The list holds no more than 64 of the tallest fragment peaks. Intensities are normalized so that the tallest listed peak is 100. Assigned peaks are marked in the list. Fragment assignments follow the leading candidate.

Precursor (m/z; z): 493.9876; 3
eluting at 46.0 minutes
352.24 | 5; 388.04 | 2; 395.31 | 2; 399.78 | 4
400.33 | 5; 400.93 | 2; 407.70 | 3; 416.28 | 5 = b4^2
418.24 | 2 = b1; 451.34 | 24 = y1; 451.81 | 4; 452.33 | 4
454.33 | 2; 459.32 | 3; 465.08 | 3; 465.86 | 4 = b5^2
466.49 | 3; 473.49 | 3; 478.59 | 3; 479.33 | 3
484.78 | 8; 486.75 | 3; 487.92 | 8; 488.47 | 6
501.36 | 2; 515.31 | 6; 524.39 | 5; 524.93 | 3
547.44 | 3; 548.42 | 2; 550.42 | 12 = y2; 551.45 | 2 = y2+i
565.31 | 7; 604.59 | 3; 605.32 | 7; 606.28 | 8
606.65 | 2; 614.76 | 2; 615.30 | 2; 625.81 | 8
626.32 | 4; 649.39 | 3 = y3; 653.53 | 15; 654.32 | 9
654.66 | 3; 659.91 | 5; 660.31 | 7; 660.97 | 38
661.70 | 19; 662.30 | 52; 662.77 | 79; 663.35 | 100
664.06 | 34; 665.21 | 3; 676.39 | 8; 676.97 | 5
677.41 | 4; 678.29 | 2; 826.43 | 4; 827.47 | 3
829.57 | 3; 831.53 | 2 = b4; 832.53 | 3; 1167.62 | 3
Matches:
* [TMTpro]-LREQVVK[TMTpro], highly likely
Modifications: a TMTpro tag on the N-terminus and a TMTpro tag on K7 | Chemical formula: C54[13C]14H120N14[15N]4O17 | Mass error: -1.4 ppm | Bonds covered: 4 of 6 | Protein: Aldo-keto reductase family 1 member B1 (AKR1B1, P15121) | Protein's organism: Homo sapiens | Neutral mass: 1478.941 Da | Stretches of unproven order: R2-Q4

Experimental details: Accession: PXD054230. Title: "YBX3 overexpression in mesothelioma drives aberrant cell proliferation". The sample material stems from Homo sapiens. Recorded for this sample: material: cultured cells; mixed conditions: mesothelioma patient-derived cell lines 7T, 8T, 13T and healthy primary control cells. Cleavage enzyme: trypsin. Acquisition details: instrument Orbitrap Fusion Lumos, fragmentation CID. Fragment tolerance: 0.5 m/z.